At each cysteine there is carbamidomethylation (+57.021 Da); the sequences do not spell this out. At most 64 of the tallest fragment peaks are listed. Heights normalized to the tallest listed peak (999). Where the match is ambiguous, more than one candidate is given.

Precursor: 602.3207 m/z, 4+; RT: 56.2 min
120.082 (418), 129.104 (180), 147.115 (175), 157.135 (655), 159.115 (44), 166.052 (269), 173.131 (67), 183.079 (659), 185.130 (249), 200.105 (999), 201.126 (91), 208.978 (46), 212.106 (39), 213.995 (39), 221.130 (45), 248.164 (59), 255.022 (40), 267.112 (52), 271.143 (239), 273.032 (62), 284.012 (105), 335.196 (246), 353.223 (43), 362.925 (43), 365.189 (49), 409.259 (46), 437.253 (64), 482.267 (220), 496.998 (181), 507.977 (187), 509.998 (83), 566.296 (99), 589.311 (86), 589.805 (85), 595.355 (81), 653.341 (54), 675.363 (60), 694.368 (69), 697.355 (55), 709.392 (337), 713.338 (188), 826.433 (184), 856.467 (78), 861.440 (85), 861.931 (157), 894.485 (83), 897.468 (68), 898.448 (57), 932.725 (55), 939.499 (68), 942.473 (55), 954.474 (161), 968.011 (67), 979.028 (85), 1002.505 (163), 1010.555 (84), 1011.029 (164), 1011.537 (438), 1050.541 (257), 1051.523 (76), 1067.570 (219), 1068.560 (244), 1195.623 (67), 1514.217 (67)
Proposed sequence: AQAISVLHEMIQQTFNLFSTK
Conf.: 0.90
Calculated mass: 2405.2413 Da | Precursor mass error: +5.1 ppm | Intensity explained: 57% | Neutral mass: 2405.254 Da | Residues the ladder does not order: A1-Q2, I4-T14
Peak labels:
120.082 418 Imm-F
129.104 180 y1-H2O
147.115 175 y1
157.135 655 internal-AI-CO
159.115 44 ?
166.052 269 ?
173.131 67 internal-IS-CO
183.079 659 b2-NH3
185.130 249 internal-AI
200.105 999 b2
201.126 91 internal-IS
208.978 46 ?
212.106 39 ?
213.995 39 ?
221.130 45 ?
248.164 59 y2
255.022 40 ?
267.112 52 internal-HE
271.143 239 b3
273.032 62 ?
284.012 105 ?
335.196 246 y3
353.223 43 ?
362.925 43 ?
365.189 49 ?
409.259 46 ?
437.253 64 internal-SVLH
482.267 220 y4
496.998 181 ?
507.977 187 ?
509.998 83 ?
566.296 99 ?
589.311 86 ?
589.805 85 ?
595.355 81 y5
653.341 54 ?
675.363 60 ?
694.368 69 ?
697.355 55 ?
709.392 337 y6
713.338 188 ?
826.433 184 ?
856.467 78 y7
861.440 85 ?
861.931 157 ?
894.485 83 ?
897.468 68 b16-H2O++
898.448 57 ?
932.725 55 ?
939.499 68 y8-H2O
942.473 55 ?
954.474 161 ?
968.011 67 ?
979.028 85 ?
1002.505 163 ?
1010.555 84 ?
1011.029 164 ?
1011.537 438 ?
1050.541 257 ?
1051.523 76 ?
1067.570 219 y9-H2O
1068.560 244 y18++
1195.623 67 y10-H2O
1514.217 67 ?

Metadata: Taxonomy: Homo sapiens. Proteins were proteolysed with trypsin. The fragmentation method was HCD.